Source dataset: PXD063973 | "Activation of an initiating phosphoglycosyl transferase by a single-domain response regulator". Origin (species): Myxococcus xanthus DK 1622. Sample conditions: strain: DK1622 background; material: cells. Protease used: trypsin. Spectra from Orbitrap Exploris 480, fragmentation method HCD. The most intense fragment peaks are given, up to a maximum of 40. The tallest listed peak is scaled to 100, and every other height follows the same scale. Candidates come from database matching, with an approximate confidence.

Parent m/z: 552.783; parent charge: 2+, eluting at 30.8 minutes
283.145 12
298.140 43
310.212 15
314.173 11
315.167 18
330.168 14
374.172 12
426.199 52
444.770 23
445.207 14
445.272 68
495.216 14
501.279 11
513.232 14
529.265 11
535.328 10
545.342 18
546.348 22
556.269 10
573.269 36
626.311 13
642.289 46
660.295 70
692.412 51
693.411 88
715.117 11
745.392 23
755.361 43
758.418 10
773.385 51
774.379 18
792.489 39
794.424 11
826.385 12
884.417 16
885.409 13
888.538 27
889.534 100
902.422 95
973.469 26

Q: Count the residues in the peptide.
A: The peptide has 10 residues.

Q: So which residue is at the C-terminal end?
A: Leucine or isoleucine, L/I.

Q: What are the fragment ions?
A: y4 445.27, b3 374.17, b4 445.21, b5 573.27, b6 660.30, b7 773.39, b8 902.42, b9 973.47, y3-18 314.17, b6-18 642.29, b7-18 755.36, b8-18 884.42, b8-17 885.41, a7 745.39, int PEA 298.14, int SLE 330.17, int PEAQ 426.20, int PEAQS 513.23

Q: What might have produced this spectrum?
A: FPEAQSLEAL
Assignment confidence: 98%

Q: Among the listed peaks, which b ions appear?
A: b3, b4, b5, b6, b7, b8 and b9.

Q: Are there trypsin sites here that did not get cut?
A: It has none.

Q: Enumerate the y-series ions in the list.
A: y4.